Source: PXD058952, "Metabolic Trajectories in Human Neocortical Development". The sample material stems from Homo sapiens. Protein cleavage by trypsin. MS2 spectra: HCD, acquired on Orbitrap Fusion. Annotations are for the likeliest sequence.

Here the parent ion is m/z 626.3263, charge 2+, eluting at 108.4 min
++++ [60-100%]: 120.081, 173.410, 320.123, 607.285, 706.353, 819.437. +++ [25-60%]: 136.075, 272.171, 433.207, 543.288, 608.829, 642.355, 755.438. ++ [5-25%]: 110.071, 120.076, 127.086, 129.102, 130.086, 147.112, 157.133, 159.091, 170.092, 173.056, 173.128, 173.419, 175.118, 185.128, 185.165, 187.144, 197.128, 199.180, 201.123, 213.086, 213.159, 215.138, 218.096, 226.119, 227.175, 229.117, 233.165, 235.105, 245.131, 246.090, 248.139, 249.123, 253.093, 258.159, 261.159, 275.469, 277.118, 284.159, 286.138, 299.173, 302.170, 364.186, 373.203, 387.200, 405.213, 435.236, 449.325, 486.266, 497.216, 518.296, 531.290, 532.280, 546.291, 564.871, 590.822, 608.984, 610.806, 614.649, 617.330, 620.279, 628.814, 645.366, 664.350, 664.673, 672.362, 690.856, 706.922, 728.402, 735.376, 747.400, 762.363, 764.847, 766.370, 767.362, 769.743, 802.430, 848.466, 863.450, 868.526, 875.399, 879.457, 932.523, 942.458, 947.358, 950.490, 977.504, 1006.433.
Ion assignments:
| m/z | ion |
|---|---|
| 120.081 | F immonium |
| 173.056 | b2 |
| 175.118 | y1 |
| 286.138 | int(GDL) |
| 320.123 | b3 |
| 405.213 | a4 |
| 433.207 | b4 |
| 435.236 | y3 |
| 486.266 | y4-CH4SO |
| 518.296 | a5 |
| 531.290 | y9-H2O^2 |
| 543.288 | y5-CH4SO |
| 546.291 | b5 |
| 607.285 | y5 |
| 642.355 | y6-CH4SO |
| 706.353 | y6 |
| 755.438 | y7-CH4SO |
| 819.437 | y7 |
| 868.526 | y8-CH4SO |
| 932.523 | y8 |
Peptide call: GDFILVGDLM(ox)R (confidence 99%)
Elemental formula: C55H90N14O17S; Error: +4.1 ppm; Matched intensity: 40%; Backbone bonds with an ion: 7 of 10; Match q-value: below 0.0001; From protein: DNA damage-binding protein 1 (DDB1, Q16531); Protein positions: 918-928; Protein's organism: Homo sapiens; Order not shown by the fragments: G1-D2, G7-D8, L9-M10